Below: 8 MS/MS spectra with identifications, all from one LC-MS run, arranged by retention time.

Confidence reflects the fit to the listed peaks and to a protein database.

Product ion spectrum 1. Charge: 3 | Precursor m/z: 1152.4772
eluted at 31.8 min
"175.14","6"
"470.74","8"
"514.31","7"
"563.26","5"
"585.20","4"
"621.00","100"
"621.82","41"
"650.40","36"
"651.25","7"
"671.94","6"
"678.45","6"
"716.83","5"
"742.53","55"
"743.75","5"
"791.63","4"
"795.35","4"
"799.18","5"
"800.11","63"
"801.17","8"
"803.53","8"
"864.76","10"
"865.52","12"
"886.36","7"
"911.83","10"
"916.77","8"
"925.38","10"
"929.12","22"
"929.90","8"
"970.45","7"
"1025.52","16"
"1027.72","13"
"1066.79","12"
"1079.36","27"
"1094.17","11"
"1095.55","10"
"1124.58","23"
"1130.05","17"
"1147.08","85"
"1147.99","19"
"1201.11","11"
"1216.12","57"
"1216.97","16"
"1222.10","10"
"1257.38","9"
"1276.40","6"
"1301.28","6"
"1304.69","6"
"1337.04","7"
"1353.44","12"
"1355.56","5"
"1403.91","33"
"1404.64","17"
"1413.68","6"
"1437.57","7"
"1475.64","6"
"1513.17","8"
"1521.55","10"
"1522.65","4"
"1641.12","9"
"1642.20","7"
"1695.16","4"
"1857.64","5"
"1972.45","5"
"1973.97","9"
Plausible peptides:
#1 RQEAQQREVDQDDEENSEEDEMDSGTMVR 0.90
Assigned peaks: y1 175.14, y5 563.26, b10²⁺ 621.00, y6 650.40, y6 isotope 651.25, b12²⁺ 742.53, b13²⁺ or y14²⁺ 800.11, y15²⁺ or b14²⁺ 864.76, b15²⁺ 929.12, y9 1025.52, b18²⁺ 1094.17, b20²⁺ 1216.12, b22-H2O²⁺ 1337.04, b23²⁺ 1403.91, b25²⁺ 1475.64, y26²⁺ 1521.55, b28²⁺ or y28-H2O²⁺ 1641.12, y16 1857.64

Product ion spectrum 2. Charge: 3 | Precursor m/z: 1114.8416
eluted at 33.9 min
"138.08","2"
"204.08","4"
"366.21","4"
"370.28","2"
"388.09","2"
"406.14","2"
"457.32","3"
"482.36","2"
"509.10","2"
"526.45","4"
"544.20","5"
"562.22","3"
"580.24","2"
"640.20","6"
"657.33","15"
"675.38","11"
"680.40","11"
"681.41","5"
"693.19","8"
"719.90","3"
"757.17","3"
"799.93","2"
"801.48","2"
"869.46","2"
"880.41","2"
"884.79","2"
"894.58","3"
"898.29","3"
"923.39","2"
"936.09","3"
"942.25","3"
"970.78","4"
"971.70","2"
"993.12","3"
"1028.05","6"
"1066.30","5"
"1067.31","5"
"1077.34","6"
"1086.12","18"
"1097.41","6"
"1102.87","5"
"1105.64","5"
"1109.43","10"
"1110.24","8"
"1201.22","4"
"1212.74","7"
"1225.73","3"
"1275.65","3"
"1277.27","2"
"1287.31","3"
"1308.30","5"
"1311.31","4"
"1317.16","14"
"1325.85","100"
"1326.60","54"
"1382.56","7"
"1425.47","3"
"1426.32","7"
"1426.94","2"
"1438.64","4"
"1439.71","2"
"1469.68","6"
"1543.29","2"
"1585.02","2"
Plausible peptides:
#1 SGSSSSSIPESQSNHSNQSDSGVSDTLPTGHIR 0.90
Assigned peaks: a3 204.08, b5 406.14, y4 482.36, b7-H2O 562.22, b7 580.24, b8-H2O 675.38, y6 680.40, y6 isotope 681.41, b8 693.19, y8 894.58, y32³⁺ 1086.12, y23²⁺ 1212.74, b26²⁺ 1275.65, y24²⁺ 1277.27, y25²⁺ 1325.85

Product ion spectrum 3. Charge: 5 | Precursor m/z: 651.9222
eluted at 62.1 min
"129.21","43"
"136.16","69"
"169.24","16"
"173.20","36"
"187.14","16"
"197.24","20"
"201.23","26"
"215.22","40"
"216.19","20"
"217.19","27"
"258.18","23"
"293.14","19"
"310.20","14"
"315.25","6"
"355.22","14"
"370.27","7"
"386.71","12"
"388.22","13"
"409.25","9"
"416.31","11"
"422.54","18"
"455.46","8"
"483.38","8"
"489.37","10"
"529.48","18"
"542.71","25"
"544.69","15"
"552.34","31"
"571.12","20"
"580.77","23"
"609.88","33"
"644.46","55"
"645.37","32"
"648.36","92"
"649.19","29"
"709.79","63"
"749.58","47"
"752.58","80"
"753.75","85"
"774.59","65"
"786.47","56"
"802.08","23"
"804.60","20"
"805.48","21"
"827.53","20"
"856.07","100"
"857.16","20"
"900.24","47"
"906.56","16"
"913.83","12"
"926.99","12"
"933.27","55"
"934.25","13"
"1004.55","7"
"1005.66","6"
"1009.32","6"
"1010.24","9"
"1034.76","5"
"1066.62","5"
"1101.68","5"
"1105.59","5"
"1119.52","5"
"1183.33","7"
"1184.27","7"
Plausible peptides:
#1 IMNHEERFQFPSHVTDVSEEAKDLIQR 0.99
Assigned peaks: a2 217.19, y6²⁺ 386.71, y3 416.31, y7²⁺ 422.54, y4 or b8²⁺ 529.48, b13³⁺ 552.34, y15³⁺ 580.77, y16³⁺ 609.88, y5 644.46, precursor-H2O⁵⁺ 648.36, y13²⁺ 752.58, y14²⁺ 802.08, b13²⁺ 827.53, y16²⁺ 913.83, y25³⁺ 1004.55, b17²⁺ 1034.76, y9 1101.68

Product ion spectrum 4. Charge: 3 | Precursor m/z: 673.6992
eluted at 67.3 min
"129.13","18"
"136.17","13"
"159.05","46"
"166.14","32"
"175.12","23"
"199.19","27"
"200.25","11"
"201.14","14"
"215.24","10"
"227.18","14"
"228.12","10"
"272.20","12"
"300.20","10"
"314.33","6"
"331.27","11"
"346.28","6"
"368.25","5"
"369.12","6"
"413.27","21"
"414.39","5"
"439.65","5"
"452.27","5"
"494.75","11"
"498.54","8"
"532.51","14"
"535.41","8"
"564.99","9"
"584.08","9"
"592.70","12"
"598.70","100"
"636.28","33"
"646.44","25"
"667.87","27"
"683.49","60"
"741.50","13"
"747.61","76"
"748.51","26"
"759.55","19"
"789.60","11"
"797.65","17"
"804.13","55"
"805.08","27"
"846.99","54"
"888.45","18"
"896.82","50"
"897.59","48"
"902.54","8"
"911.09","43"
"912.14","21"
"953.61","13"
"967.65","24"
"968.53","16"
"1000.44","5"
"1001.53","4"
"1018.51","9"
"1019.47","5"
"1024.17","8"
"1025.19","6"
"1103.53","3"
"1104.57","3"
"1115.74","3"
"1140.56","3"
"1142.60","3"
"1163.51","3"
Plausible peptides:
#1 LLWLKSPSSEVWFDRR 0.99
Assigned peaks: Imm-W 159.05, y2²⁺ 166.14, y1 175.12, a2 199.19, b2 227.18, y2-NH3 314.33, y2 331.27, b3 413.27, b3 isotope 414.39, y6²⁺ 439.65, y14³⁺ 598.70, y15³⁺ 636.28, precursor-H2O³⁺ 667.87, y11²⁺ 683.49, b6 741.50, y12²⁺ 747.61, y13²⁺ 804.13, y14²⁺ 896.82, y15²⁺ 953.61, y9-H2O 1163.51

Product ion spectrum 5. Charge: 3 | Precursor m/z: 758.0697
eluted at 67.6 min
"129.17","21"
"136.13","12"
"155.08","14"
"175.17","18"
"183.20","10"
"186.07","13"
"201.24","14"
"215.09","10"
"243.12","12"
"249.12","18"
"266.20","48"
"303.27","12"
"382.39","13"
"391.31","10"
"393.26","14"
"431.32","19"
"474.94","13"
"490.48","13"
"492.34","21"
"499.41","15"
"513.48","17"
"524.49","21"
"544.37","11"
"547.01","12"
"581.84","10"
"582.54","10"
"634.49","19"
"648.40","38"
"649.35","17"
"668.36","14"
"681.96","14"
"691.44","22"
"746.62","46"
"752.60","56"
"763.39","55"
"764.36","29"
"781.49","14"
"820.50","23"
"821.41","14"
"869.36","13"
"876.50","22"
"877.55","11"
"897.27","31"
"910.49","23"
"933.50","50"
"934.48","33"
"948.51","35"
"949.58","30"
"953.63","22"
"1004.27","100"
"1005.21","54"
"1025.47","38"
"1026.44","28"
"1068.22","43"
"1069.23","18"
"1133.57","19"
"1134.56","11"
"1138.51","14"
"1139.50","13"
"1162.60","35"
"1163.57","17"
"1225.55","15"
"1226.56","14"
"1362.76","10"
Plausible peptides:
#1 HQTLSTLESIDVQEFIKQR 0.99
Assigned peaks: y1 175.17, b2-NH3 249.12, b2 266.20, y2 303.27, b7²⁺ 391.31, y3 431.32, y7²⁺ 474.94, b9-H2O²⁺ 490.48, b9²⁺ 499.41, y8²⁺ 524.49, y4 544.37, b10-H2O²⁺ 547.01, y9²⁺ 581.84, b6 668.36, y11²⁺ 681.96, y5 691.44, y12²⁺ 746.62, b7-H2O 763.39, b7-H2O isotope 764.36, b7 781.49, y6 820.50, y6 isotope 821.41, y15²⁺ 897.27, b8 910.49, y7 948.51, y16²⁺ 953.63, y17²⁺ 1004.27, y18²⁺ 1068.22, y9 1162.60, y9 isotope 1163.57, b11 1225.55, b11 isotope 1226.56, y11 1362.76

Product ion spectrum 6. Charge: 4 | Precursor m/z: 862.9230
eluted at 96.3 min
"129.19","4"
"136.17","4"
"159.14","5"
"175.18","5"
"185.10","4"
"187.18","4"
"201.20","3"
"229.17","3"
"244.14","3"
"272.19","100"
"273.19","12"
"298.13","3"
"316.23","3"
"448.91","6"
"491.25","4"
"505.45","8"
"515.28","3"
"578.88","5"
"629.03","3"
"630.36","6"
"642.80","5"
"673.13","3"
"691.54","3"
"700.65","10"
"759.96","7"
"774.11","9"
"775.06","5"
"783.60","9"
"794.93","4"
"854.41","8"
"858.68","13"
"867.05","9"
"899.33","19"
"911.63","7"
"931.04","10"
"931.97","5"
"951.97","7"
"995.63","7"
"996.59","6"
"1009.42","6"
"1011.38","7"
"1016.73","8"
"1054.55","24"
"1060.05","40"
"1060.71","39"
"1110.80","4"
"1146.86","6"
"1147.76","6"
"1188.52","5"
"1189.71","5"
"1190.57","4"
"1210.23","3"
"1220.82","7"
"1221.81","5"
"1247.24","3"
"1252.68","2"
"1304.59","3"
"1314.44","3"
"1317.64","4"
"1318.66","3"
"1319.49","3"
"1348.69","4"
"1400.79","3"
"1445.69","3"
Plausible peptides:
#1 LDSLKDSHIFQDFWQETAESLNTLDKDPR 0.99
Assigned peaks: Imm-W 159.14, y1 175.18, a2 201.20, b2 229.17, y2 272.19, b3-H2O 298.13, b3 316.23, b8²⁺ 448.91, b9²⁺ 505.45, y4 515.28, b10²⁺ 578.88, y5 630.36, b11²⁺ 642.80, b12²⁺ 700.65, b13²⁺ 774.11, y14²⁺ 794.93, b14²⁺ 867.05, b15²⁺ 931.04, y16²⁺ 951.97, b16²⁺ 995.63, b9 1009.42, y9-NH3 1054.55, b27³⁺ 1060.05, y20²⁺ 1220.82

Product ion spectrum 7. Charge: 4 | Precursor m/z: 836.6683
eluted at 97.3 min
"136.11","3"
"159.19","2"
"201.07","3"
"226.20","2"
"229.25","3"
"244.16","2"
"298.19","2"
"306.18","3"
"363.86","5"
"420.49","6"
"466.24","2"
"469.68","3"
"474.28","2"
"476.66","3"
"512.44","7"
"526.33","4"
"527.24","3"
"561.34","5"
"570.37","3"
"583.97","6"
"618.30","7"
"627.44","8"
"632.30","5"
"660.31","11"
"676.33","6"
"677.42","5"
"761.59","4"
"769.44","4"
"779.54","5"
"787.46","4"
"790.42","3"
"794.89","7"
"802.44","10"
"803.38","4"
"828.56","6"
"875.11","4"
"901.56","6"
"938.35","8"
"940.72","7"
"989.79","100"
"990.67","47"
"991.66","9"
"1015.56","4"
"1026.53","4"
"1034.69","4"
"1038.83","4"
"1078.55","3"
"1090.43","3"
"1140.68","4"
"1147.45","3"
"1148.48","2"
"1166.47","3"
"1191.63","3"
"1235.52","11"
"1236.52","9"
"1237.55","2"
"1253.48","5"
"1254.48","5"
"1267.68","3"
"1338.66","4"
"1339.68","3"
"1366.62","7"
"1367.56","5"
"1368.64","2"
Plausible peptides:
#1 DGTRDYTEIDSIPPLPLHALLAADQDTSYR 0.90
Assigned peaks: Imm-Y 136.11, b11²⁺ 627.44, y18³⁺ 660.31, y6 769.44, y18²⁺ 989.79, y9 1026.53, b10 1166.47, b11-H2O or y11-NH3 1235.52, b11 1253.48, b11 isotope 1254.48, b12 1366.62, b12 isotope 1367.56

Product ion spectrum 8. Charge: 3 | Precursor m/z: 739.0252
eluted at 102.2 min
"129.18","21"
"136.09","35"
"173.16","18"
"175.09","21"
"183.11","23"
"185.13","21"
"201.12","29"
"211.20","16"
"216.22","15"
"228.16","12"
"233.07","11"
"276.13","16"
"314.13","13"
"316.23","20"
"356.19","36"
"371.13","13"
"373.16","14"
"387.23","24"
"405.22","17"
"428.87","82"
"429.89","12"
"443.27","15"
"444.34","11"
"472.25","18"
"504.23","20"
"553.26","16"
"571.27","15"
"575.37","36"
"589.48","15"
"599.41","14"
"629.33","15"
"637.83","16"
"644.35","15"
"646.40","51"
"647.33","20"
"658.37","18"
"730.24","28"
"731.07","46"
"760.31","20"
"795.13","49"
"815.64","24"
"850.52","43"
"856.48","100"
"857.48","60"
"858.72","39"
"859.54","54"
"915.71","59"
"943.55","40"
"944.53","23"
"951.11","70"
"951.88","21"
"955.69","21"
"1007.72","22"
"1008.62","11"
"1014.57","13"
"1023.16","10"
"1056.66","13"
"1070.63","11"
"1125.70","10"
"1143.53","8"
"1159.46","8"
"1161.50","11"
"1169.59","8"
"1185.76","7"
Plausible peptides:
#1 [Gln->pyro-Glu]-QLMSQSQDEELSPLAAVETR 0.99
Assigned peaks: y1 175.09, y2 276.13, b3 356.19, y3-H2O 387.23, y3 405.22, y8²⁺ 428.87, b4 443.27, y9²⁺ 472.25, y4 504.23, b5-H2O 553.26, b5 571.27, y5 575.37, y6-NH3 629.33, y6 646.40, y6 isotope 647.33, y8 856.48, y8 isotope 857.48, y9 943.55, y9 isotope 944.53, y10 1056.66, b10 1159.46, y11 1185.76

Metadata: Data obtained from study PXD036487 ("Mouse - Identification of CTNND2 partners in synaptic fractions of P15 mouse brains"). Biological source: Mus musculus. Conditions of this sample: strain: Swiss; material: brain synaptic membrane fraction; time: postnatal day 15. The proteins were cleaved with trypsin. MS instrument: Orbitrap Fusion | fragmentation: HCD. MS2 resolution: low (0.5 m/z tolerance).